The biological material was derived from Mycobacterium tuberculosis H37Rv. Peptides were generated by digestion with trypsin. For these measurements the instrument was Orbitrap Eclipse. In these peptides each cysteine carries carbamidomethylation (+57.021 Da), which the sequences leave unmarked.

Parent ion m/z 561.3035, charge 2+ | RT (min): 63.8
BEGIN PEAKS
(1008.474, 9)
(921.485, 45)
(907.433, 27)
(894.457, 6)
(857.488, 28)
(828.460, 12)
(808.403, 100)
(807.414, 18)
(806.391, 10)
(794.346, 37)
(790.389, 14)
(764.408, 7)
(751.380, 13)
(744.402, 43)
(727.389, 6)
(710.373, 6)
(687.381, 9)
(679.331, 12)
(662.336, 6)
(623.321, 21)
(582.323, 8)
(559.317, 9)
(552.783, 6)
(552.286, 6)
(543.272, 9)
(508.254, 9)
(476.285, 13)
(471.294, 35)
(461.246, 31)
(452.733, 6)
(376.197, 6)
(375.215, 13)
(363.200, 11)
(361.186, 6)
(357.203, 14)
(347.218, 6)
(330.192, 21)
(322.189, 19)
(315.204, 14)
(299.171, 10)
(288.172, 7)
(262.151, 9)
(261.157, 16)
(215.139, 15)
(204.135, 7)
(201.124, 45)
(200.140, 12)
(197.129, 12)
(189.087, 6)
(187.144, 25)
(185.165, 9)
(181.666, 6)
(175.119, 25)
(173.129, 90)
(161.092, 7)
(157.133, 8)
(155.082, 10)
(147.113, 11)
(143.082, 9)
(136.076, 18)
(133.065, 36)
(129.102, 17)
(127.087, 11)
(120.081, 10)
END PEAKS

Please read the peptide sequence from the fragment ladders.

The precursor sits at m/z 561.3035 with charge 2+, so the neutral mass is 1120.592 Da.

Reading from the C-terminal end, the y series starts at water plus a proton (19.018):
y1 175.119: +156.101 = R
y2 262.151: +87.032 = S
y3 363.200: +101.049 = T
y4 476.285: +113.085 = L/I
y5 623.321: +147.036 = M(+15.99)
y6 751.380: +128.059 = Q
y7 808.403: +57.023 = G
y8 921.485: +113.082 = L/I
From: last y ion; to: whole peptide (MH+); difference: 200.11 = a gap consistent with L/I + S, or T + V

Reading, N- to C-terminus: [gap 200.11]LGQM[Oxidation]LTSR (unresolved stretches are given as masses). Leu and Ile weigh the same, so both are written L.

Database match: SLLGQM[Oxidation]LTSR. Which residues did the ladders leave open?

200.11 = SL (calculated 200.116)
Whole peptide: calculated 1120.591 Da, measured 1120.592.

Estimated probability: 99%
Assigned peaks:
173.129 → a2
175.119 → y1
201.124 → b2
262.151 → y2
299.171 → internal LGQ
363.200 → y3
376.197 → y6(2+)
452.733 → y8-17(2+)
461.246 → y8(2+)
476.285 → y4
582.323 → b6-64
623.321 → y5
687.381 → y6-64
744.402 → y7-64
751.380 → y6
790.389 → y7-18
808.403 → y7
857.488 → y8-64
921.485 → y8